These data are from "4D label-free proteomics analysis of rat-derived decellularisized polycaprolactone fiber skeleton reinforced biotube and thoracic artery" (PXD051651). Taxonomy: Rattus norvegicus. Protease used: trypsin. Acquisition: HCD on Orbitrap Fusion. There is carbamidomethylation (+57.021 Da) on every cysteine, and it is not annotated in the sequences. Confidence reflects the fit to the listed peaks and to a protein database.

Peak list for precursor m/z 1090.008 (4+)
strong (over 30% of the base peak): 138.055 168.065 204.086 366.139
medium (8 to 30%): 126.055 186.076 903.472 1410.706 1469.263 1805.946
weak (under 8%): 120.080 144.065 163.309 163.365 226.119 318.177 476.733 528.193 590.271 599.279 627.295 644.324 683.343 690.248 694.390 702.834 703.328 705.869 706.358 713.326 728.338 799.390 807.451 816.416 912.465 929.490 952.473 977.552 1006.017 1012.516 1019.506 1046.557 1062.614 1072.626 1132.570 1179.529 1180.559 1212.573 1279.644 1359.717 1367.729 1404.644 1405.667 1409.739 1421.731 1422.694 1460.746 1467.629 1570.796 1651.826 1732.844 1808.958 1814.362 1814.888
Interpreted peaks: {"318.177": "y3 +GNK", "683.343": "y6 +HLD", "1012.516": "y9 +SEL", "1410.706": "y13", "705.869": "y13++", "1805.946": "y17", "903.472": "y17++", "644.324": "b6", "816.416": "b8 +TA", "929.490": "b9 +I", "627.295": "b6-NH3", "728.338": "b7-NH3", "799.390": "b8-NH3", "912.465": "b9-NH3", "138.055": "HexNAc fragment oxonium", "144.065": "HexNAc fragment oxonium", "168.065": "HexNAc-2H2O oxonium", "186.076": "HexNAc-H2O oxonium", "204.086": "HexNAc oxonium", "366.139": "HexHexNAc oxonium", "528.193": "Hex2HexNAc oxonium", "1367.729": "Y0++", "1469.263": "Y1++", "1570.796": "Y2++", "1651.826": "Y3++", "1732.844": "Y4++", "226.119": "PQ internal"}
Candidate peptides:
1. ISDTN(HexNAc4Hex5)ITAIPQGLPTSISELHLDGNK (prob. 90%)
Modifications: an N-glycan of composition HexNAc4Hex5 on N5 | Formula: C180H298N36O87 | Matched intensity: 81% | Backbone bonds with an ion: 7 of 25 | From protein: Decorin (Dcn, Q01129) | Observed mass: 4356.003 Da | Order taken from the database: I1-I6, T7-A8, P10-L13, P14-I17, S18-L20, H21-D23, G24-K26